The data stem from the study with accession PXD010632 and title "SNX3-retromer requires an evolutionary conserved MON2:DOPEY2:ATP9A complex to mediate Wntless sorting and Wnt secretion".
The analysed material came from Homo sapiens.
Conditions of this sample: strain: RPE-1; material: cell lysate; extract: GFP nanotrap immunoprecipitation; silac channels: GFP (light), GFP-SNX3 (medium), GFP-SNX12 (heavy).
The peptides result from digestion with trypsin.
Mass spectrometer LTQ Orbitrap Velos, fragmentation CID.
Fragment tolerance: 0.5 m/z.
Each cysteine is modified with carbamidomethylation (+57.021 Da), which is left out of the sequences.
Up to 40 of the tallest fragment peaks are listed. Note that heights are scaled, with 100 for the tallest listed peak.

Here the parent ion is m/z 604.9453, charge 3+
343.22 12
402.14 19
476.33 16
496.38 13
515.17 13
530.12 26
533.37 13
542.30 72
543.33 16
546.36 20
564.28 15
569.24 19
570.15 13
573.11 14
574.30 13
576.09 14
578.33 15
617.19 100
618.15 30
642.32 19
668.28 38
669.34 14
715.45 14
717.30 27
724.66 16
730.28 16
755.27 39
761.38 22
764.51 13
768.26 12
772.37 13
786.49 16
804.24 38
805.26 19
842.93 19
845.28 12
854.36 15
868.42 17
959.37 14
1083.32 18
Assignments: [(402.14, "y3+"), (530.12, "y4+"), (533.37, "b8-H2O++"), (542.30, "b8++"), (573.11, "y9++"), (617.19, "y5+"), (618.15, "y5+ isotope"), (642.32, "b10++"), (668.28, "b5+"), (669.34, "b5+ isotope"), (730.28, "y6+"), (786.49, "b12++"), (845.28, "y7+"), (854.36, "b6+"), (959.37, "y8+"), (1083.32, "b8+")]
Possible peptides:
1. R[Label:13C(6)15N(4)]PCPFWNDISQCGR[Label:13C(6)15N(4)] [0.99]
Modifications: a heavy SILAC label on R1 and a heavy SILAC label on R14; Mass error: +2.3 ppm; Matched intensity: 51%; Backbone bonds with an ion: 8 of 13; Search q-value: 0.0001; Protein: ERO1-like protein alpha (ERO1A, Q96HE7); Organism: Homo sapiens; Neutral mass: 1811.814 Da